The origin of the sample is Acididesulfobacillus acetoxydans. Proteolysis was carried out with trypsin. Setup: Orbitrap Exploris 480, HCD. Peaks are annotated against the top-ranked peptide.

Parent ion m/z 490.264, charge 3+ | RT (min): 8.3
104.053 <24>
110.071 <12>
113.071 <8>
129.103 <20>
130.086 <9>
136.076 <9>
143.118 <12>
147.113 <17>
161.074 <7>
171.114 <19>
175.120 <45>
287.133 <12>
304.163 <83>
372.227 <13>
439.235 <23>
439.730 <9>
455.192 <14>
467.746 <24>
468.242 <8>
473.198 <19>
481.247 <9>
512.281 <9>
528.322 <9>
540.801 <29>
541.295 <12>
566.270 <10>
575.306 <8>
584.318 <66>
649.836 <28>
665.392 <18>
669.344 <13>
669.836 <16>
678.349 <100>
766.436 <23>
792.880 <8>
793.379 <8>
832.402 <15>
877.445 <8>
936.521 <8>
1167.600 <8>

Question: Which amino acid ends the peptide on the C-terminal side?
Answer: Lysine [K].

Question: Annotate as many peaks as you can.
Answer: 147.113 = y1, 372.227 = y4, 528.322 = y5, 665.392 = y6, 766.436 = y7, 540.801 = y11++, 584.318 = y12++, 649.836 = y13++, 678.349 = y14++, 171.114 = b2, 129.103 = y1-H2O, 130.086 = y1-NH3, 575.306 = y12-H2O++, 669.344 = y14-H2O++, 669.836 = y14-NH3++, 143.118 = a2, 104.053 = imm. M, 110.071 = imm. H

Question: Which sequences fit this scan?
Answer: IGMSGSGLTHRPAGK
Reliability: confident